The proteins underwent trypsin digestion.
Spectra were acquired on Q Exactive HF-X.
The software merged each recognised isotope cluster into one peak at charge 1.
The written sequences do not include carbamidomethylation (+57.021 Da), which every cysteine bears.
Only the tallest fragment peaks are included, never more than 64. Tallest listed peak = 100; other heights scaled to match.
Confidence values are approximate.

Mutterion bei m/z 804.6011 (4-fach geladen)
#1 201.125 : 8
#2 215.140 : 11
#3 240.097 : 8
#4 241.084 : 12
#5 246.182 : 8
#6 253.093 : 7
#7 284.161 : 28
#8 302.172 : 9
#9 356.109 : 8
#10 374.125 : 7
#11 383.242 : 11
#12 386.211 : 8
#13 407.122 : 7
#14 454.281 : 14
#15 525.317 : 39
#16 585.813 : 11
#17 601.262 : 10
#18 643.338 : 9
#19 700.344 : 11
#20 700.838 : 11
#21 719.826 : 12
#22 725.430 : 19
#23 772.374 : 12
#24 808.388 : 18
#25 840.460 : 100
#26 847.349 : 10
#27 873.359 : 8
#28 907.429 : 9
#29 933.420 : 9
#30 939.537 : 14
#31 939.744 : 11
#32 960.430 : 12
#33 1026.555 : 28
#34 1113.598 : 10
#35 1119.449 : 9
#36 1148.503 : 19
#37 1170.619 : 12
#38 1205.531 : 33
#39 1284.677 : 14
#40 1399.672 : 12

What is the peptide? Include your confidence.
TSITDSREEEGVS[Phospho]ESEDGGGSSVDSLAAHVK (0.90); TSITDSREEEGVSES[Phospho]EDGGGSSVDSLAAHVK (0.10)

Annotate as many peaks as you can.
201.125 (SI internal), 215.140 (IT internal), 246.182 (y2), 284.161 (b3-18), 302.172 (b3), 383.242 (y3), 454.281 (y4), 525.317 (y5), 585.813 (y12^2+), 700.344 (y15^2+), 725.430 (y7), 808.388 (y17^2+), 840.460 (y8), 907.429 (y19-98^2+), 939.537 (y9), 1026.555 (y10), 1113.598 (y11), 1148.503 (b10), 1170.619 (y12), 1205.531 (b11), 1284.677 (y14), 1399.672 (y15)

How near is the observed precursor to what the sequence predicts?
Calculated m/z: 804.6019; error: -1.1 ppm.

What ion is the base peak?
m/z 840.460 = y8; the last 8 residues (DSLAAHVK), charge 1+.

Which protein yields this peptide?
Centrosome-associated protein ALMS1 (ALMS1, Q8TCU4), residues 2454 to 2484.

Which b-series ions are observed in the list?
b3, b10 and b11.